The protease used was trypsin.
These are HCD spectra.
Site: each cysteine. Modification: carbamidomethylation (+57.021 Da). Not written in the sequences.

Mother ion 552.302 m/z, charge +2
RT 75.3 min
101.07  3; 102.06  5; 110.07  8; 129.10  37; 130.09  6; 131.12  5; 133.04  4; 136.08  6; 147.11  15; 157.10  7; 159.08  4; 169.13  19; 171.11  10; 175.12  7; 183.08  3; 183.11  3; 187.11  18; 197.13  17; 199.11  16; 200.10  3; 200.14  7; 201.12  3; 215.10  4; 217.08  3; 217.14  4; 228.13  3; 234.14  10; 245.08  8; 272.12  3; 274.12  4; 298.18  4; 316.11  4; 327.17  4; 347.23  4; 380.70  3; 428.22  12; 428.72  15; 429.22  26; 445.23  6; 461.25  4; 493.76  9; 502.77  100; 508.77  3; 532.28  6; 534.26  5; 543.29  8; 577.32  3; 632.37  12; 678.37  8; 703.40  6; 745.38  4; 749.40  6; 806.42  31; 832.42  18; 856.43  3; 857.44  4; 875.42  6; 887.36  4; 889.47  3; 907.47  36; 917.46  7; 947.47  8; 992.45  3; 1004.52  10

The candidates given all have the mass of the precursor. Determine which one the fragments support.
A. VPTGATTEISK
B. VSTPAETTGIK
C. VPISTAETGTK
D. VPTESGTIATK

A fits best.

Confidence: almost certain, 99%
Peak assignments: [(102.06, "E immonium"), (129.10, "y1-18"), (130.09, "y1-17"), (147.11, "y1"), (159.08, "internal TG"), (169.13, "a2"), (171.11, "internal PT-28"), (183.11, "internal IS-18"), (197.13, "b2"), (199.11, "internal PT"), (201.12, "internal IS"), (234.14, "y2"), (298.18, "b3"), (327.17, "internal PTGA"), (347.23, "y3"), (445.23, "y9-18(2+)"), (493.76, "y10-18(2+)"), (502.77, "y10(2+)"), (543.29, "precursor-18(2+)"), (577.32, "y5"), (678.37, "y6"), (749.40, "y7"), (806.42, "y8"), (907.47, "y9"), (1004.52, "y10")]